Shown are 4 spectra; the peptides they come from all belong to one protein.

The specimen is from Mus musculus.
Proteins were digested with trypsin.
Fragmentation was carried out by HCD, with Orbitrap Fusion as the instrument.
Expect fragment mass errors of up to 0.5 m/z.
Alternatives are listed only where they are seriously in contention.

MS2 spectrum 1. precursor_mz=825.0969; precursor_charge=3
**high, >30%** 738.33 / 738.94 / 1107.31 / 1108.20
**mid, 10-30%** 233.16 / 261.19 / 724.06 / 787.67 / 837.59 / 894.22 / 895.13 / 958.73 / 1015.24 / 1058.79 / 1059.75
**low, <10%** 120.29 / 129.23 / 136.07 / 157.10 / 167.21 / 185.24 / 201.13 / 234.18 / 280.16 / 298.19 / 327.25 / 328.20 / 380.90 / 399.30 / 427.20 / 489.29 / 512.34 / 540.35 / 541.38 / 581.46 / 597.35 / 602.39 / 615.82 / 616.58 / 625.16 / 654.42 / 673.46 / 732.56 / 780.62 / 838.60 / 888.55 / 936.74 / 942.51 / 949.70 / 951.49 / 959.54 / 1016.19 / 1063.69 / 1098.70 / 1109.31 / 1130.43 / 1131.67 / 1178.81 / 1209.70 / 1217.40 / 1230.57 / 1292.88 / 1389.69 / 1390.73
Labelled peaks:
- 1107.31: y19^2
- 738.33: y19^3
- 1058.79: y18^2
- 1015.24: y17^2
- 233.16: a2
- 958.73: y16^2
- 894.22: y15^2
- 837.59: y14^2
- 724.06: y12^2
- 787.67: y20^3
- 261.19: b2
- 780.62: y13^2
- 732.56: y19-H2O^3
- 427.20: b4-H2O
- 380.90: y6^2
- 540.35: b5-H2O
- 615.82: y10^2
- 673.46: y11^2
- 157.10: y1-H2O
- 1230.57: y10
- 541.38: b5-H2O isotope
Best match: IFPSLELNITDLLEDTPRQCR
Chance of being right: 99%

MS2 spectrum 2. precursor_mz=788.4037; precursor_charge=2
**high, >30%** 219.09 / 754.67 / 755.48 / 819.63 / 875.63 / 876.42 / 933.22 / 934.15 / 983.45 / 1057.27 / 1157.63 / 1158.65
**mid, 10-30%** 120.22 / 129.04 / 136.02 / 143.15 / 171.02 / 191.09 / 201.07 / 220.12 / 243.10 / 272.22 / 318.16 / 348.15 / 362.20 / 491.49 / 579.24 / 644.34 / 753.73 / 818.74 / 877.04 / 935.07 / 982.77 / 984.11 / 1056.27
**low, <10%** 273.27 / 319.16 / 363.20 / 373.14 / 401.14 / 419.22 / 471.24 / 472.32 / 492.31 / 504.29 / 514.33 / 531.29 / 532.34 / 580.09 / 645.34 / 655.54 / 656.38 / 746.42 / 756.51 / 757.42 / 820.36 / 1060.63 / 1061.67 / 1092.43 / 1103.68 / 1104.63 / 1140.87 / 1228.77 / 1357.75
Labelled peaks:
- 1157.63: y10
- 219.09: b2
- 1158.65: y10 isotope
- 348.15: b3
- 201.07: b2-H2O
- 191.09: a2
- 644.34: y5
- 272.22: y2
- 579.24: y10^2
- 1228.77: y11
- 419.22: b4
- 757.42: y6
- 514.33: y4-NH3
- 531.29: y4
- 1060.63: y9
- 401.14: b4-H2O
- 645.34: y5 isotope
- 1357.75: y12
Best match: FAEAPSCLIIQMPR
Chance of being right: 99%

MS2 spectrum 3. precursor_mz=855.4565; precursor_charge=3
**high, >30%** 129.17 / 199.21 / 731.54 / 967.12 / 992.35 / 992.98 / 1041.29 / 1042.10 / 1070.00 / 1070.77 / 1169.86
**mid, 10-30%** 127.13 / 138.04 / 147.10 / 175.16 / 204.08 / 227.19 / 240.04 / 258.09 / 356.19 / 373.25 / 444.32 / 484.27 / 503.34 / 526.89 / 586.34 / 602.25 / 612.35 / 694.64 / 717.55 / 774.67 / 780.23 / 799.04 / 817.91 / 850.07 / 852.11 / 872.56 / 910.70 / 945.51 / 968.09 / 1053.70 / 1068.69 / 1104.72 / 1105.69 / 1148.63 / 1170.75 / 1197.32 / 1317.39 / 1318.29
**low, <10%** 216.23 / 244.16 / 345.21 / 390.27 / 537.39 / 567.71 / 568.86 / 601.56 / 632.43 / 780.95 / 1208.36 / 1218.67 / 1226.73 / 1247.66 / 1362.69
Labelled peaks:
- 1041.29: y18^2
- 1169.86: y20^2
- 992.98: y17^2
- 129.17: y1-H2O
- 199.21: a2
- 967.12: b17^2
- 731.54: y6
- 227.19: b2
- 817.91: y21^3
- 945.51: y8
- 356.19: b3
- 694.64: y18^3
- 780.23: y20^3
- 373.25: y3-NH3
- 612.35: b16^3
- 147.10: y1
- 258.09: y2-H2O
- 1148.63: b10
- 484.27: b4
- 503.34: y4
- 390.27: y3
- 1362.69: b12
- 1247.66: b11
- 632.43: y5
- 537.39: y9^2
Best match: ILEQPHAVLFVDEKDVVEINEK
Chance of being right: 99%

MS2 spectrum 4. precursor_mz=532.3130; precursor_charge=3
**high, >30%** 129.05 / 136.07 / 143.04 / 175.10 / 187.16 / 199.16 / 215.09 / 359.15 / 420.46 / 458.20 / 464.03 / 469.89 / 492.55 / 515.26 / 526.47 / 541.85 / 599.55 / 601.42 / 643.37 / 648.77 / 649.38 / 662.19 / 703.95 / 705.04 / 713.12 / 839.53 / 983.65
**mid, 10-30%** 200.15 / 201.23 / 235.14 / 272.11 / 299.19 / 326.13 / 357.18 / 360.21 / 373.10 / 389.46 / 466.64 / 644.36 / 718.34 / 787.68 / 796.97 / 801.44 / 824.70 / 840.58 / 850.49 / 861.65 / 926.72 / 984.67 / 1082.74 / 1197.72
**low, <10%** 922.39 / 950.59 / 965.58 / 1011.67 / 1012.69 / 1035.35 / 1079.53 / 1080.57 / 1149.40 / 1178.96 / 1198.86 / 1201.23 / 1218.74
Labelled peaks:
- 143.04: a2
- 599.55: y11^2
- 492.55: y9^2
- 541.85: y10^2
- 648.77: y12^2
- 420.46: y7^2
- 839.53: y7
- 175.10: y1
- 713.12: y13^2
- 526.47: parent-H2O^3
- 464.03: y8^2
- 983.65: y9
- 515.26: y4
- 643.37: y5
- 840.58: y7 isotope
- 299.19: b3
- 984.67: y9 isotope
- 326.13: b7-H2O^2
- 1197.72: y11
- 1082.74: y10
- 926.72: y8
- 965.58: y9-H2O
- 1198.86: y11 isotope
Best match: GLQVDVGSPVKVQLR
Chance of being right: 99%

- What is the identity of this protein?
  Ubiquitin carboxyl-terminal hydrolase CYLD (Cyld, Q80TQ2).

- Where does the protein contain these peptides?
  ILEQPHAVLFVDEKDVVEINEK (74-95), GLQVDVGSPVKVQLR (122-136), FAEAPSCLIIQMPR (741-754), IFPSLELNITDLLEDTPRQCR (765-785).

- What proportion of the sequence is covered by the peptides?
  covered=72; length=952 residues; coverage=8%